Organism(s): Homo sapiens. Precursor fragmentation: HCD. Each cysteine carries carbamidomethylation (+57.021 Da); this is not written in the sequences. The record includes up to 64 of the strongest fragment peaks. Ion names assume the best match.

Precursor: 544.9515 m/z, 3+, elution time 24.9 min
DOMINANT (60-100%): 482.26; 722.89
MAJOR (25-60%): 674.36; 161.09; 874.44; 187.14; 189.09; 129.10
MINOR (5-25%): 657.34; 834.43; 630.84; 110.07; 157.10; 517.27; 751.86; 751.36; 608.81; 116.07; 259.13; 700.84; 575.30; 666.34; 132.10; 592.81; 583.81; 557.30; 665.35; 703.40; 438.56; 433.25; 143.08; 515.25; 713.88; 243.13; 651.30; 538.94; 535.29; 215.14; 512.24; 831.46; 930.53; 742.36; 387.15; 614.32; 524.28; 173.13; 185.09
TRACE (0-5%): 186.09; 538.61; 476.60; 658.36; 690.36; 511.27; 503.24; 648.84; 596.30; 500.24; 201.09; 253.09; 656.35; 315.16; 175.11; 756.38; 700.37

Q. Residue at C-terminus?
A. It is leucine or isoleucine (L/I).

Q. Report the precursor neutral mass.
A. 1631.833 Da, from (m/z − 1.00728) × 3.

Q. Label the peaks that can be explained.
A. 132.10 = y(1), 575.30 = y(5), 703.40 = y(6), 831.46 = y(7), 930.53 = y(8), 630.84 = y(11)++, 674.36 = y(12)++, 722.89 = y(13)++, 482.26 = y(13)+++, 511.27 = y(14)+++, 189.09 = b(2), 243.13 = y(2)-H2O, 557.30 = y(5)-H2O, 713.88 = y(13)-H2O++, 161.09 = a(2), 315.16 = internal-DKA, 387.15 = internal-PSSD, 515.25 = internal-PSSDK, 614.32 = internal-PSSDKV

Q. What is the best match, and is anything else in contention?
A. TSPSSDKVQKDKAEL [99%]